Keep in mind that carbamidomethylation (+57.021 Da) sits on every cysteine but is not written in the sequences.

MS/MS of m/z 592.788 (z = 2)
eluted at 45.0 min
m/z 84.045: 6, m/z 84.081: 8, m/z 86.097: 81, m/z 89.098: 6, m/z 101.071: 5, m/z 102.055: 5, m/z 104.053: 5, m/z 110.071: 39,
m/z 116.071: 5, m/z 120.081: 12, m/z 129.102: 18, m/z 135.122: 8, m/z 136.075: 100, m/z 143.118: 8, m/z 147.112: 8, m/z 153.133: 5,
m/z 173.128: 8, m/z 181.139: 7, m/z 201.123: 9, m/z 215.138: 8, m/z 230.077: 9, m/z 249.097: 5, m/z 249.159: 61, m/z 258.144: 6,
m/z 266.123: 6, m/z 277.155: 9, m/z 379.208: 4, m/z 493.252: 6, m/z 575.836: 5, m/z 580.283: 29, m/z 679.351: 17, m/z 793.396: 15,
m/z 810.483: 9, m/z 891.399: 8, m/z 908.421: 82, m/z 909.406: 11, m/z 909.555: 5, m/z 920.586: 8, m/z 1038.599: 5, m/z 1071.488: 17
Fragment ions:
m/z 379.208: y3 +FGR
m/z 493.252: y4 +N
m/z 580.283: y5 +S
m/z 679.351: y6 +V
m/z 793.396: y7 +N
m/z 908.421: y8 +N[Deamidated]
m/z 1071.488: y9 +Y
m/z 277.155: b2 +LY
m/z 891.399: y8-NH3
m/z 249.159: a2
m/z 230.077: N[Deamidated]N internal
m/z 86.097: immonium L/I
m/z 120.081: immonium F
m/z 136.075: immonium Y
Peptide: LYN[Deamidated]NVSNFGR
How sure: 0.98
Elemental formula: C52H77N15O17; Bonds covered: 7 of 9; Protein match: Clathrin heavy chain 1 (CLTC, Q00610); Position in protein: 1217-1226; Protein's organism: Homo sapiens; Neutral mass: 1183.561 Da; Residues the ladder does not order: F8-R10

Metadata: The sample under study is from Homo sapiens. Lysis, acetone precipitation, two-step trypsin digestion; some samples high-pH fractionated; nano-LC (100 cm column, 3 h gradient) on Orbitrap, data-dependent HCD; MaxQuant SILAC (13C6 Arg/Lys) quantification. Sample details: strain: HCA2-hTert; material: primary fibroblasts; genotype: ATG7 knockout; treatment: heavy SILAC labeling (13C6 Arg, 13C6 Lys); time: 4 days of labeling; medium: SILAC MEM with 15% dialyzed FBS; setting: confluent quiescent culture. The fragmentation method was HCD.